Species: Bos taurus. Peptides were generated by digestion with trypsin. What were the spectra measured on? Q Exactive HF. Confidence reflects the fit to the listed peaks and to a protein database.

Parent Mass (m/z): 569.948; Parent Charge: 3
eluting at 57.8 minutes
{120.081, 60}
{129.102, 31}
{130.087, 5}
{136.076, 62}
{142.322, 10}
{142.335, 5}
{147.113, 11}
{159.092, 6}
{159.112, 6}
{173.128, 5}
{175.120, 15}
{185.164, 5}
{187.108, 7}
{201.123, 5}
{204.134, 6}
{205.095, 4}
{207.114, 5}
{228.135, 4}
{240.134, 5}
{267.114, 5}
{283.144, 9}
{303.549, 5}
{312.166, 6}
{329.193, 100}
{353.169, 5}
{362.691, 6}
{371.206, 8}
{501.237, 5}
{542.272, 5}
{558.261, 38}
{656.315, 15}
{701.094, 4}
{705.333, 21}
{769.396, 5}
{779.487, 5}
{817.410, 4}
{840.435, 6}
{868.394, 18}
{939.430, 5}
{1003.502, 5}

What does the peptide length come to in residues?
Number of residues: 15.

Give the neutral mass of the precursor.
The value is 1706.822 Da, the product of (m/z − 1.00728) and 3.

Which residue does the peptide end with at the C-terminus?
Residue: arginine (R).

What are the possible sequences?
WVQQNIAYFGGDPGR
Chance of being right: 0.99
Other contenders: none

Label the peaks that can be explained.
{"immonium F": 120.081, "immonium Y": 136.076, "immonium W": 159.092, "y1": 175.120, "internal FG": 205.095, "internal VQ": 228.135, "y3-NH3": 312.166, "y3": 329.193, "y7++": 353.169, "y5": 501.237, "b4": 542.272, "y6": 558.261, "b5": 656.315, "y7": 705.333, "b6": 769.396, "b7": 840.435, "y8": 868.394, "y9": 939.430, "b8": 1003.502}

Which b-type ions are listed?
b4, b5, b6, b7 and b8.

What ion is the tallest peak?
The peak at m/z 329.193 belongs to y3, i.e. the last 3 residues (PGR), charge 1+.

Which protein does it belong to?
Carboxylic ester hydrolase (CES2, A0AAA9SR03), residues 205 to 219.